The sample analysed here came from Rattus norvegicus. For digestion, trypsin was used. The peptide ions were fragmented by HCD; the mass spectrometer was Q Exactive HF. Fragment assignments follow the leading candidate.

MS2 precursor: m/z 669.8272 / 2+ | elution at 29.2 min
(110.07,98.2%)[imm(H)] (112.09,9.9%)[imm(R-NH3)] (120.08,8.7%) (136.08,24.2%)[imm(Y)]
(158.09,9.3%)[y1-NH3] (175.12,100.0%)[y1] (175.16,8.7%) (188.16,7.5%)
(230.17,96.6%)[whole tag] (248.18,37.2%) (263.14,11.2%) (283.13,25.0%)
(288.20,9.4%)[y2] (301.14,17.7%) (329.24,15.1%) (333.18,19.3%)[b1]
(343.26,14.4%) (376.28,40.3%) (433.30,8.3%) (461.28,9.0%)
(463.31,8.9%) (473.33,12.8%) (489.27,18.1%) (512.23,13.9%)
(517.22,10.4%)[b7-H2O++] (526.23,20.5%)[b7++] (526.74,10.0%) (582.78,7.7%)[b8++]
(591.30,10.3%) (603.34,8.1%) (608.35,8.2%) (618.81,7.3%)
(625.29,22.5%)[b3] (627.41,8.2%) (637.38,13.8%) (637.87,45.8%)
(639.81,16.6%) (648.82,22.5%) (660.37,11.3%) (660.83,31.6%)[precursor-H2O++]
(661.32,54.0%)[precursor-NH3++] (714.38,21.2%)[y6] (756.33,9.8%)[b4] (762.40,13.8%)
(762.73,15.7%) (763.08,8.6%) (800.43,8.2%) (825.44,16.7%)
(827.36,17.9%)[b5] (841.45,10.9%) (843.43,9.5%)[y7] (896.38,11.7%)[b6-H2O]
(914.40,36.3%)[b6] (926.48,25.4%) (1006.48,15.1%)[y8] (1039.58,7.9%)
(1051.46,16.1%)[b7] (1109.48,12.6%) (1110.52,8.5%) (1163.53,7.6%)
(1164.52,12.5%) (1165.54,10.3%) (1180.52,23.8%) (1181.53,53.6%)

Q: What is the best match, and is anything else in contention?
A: [TMT6plex]-CYEMASHLR - confident, 99%